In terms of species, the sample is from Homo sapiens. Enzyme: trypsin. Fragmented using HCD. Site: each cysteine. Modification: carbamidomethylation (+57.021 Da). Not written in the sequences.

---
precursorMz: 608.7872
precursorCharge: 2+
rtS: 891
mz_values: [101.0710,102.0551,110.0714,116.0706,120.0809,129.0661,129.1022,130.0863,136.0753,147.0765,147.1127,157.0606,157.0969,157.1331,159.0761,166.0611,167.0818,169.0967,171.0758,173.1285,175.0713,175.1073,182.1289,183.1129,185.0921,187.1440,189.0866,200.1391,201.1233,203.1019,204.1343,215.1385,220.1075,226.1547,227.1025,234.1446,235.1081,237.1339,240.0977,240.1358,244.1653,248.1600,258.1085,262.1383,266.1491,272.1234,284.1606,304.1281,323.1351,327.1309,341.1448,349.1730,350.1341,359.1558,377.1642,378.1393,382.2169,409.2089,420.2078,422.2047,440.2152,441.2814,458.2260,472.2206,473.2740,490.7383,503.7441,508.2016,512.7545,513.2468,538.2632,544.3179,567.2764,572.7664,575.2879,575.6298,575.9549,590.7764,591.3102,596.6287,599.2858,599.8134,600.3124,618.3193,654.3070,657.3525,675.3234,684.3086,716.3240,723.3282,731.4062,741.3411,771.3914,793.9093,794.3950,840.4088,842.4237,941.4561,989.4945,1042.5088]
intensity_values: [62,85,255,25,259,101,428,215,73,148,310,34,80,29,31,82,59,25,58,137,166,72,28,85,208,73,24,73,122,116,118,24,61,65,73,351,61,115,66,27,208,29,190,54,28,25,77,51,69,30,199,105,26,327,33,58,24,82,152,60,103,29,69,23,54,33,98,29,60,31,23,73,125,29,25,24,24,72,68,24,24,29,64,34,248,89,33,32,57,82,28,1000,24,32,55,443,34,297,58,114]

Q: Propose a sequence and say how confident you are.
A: SSTTVSSFAN(deam)SK, confident

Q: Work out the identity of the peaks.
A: y7+ = 741.3411, y8+ = 840.4088, y1-H2O+ = 129.1022, y2+ = 234.1446, b4-H2O+ = 359.1558, y1+ = 147.1127, y9+ = 941.4561, F immonium = 120.0809, y6+ = 654.3070, y1-NH3+ = 130.0863, int. TT-H2O = 185.0921, b3-H2O+ = 258.1085, b2+ = 175.0713, y4+ = 420.2078, a2+ = 147.0765, int. TV-CO = 173.1285, y5+ = 567.2764, int. TV = 201.1233, int. TT = 203.1019, y10+ = 1042.5088, y3+ = 349.1730, int. TV-H2O = 183.1129, y7-H2O+ = 723.3282, int. TT-CO = 175.1073, b5-H2O+ = 458.2260, int. SF = 235.1081, y10-H2O++ = 512.7545, int. ST-H2O = 171.0758, b2-H2O+ = 157.0606, b4+ = 377.1642, y10-NH3++ = 513.2468, int. ST = 189.0866

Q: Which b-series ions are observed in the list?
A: b2 and b4.

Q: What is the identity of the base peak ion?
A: Peak m/z 741.3411 -> y7+: the last 7 residues (SSFANSK), charge 1+.